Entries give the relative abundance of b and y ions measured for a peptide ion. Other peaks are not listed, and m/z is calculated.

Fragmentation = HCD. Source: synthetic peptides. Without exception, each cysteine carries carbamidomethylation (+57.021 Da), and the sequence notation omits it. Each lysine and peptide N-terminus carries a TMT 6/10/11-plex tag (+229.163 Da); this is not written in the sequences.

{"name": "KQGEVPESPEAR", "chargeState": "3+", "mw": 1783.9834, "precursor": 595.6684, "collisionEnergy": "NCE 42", "ms2": [[175.119,43,"y1"],[246.156,81,"y2"],[294.218,9,"b1(2+)"],[358.247,8,"b2(2+)"],[375.199,1,"y3"],[386.758,13,"b3(2+)"],[393.193,4,"y7(2+)"],[451.279,100,"b4(2+)"],[472.251,12,"y4"],[500.813,33,"b5(2+)"],[549.340,3,"b6(2+)"],[559.283,26,"y5"],[587.428,4,"b1"],[613.861,15,"b7(2+)"],[657.377,10,"b8(2+)"],[688.326,6,"y6"],[715.487,1,"b2"],[770.425,3,"b10(2+)"],[772.508,2,"b3"],[785.379,27,"y7"],[884.447,6,"y8"],[901.551,11,"b4"],[1000.619,5,"b5"],[1013.490,1,"y9"],[1070.511,4,"y10"],[1198.570,3,"y11"]]}

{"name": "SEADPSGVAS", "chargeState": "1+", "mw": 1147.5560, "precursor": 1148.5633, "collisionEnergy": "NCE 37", "ms2": [[317.202,8,"b1"],[446.245,21,"b2"],[517.282,13,"b3"],[632.309,100,"b4"],[729.362,2,"b5"],[816.394,5,"b6"],[873.415,15,"b7"],[972.484,7,"b8"],[1043.521,3,"b9"]]}

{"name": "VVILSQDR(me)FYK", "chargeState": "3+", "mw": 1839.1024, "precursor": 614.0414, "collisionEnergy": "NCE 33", "ms2": [[329.239,44,"b1"],[376.276,25,"y1"],[428.307,23,"b2"],[428.766,100,"y4(2+)"],[486.279,6,"y5(2+)"],[539.339,37,"y2"],[541.391,30,"b3"],[577.858,17,"b8(2+)"],[593.825,7,"y7(2+)"],[650.367,16,"y8(2+)"],[654.475,25,"b4"],[686.407,43,"y3"],[706.909,32,"y9(2+)"],[732.924,5,"b10(2+)"],[741.507,10,"b5"],[756.443,81,"y10(2+)"],[856.524,6,"y4"],[984.593,30,"b7"]]}

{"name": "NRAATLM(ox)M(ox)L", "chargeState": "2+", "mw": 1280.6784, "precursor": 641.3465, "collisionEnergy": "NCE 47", "ms2": [[132.102,29,"y1"],[279.137,16,"y2"],[321.698,17,"b4(2+)"],[344.213,29,"b1"],[372.222,100,"b5(2+)"],[428.764,84,"b6(2+)"],[500.314,18,"b2"],[502.281,14,"b7(2+)"],[571.351,5,"b3"],[642.388,11,"b4"],[743.436,32,"b5"],[856.520,19,"b6"]]}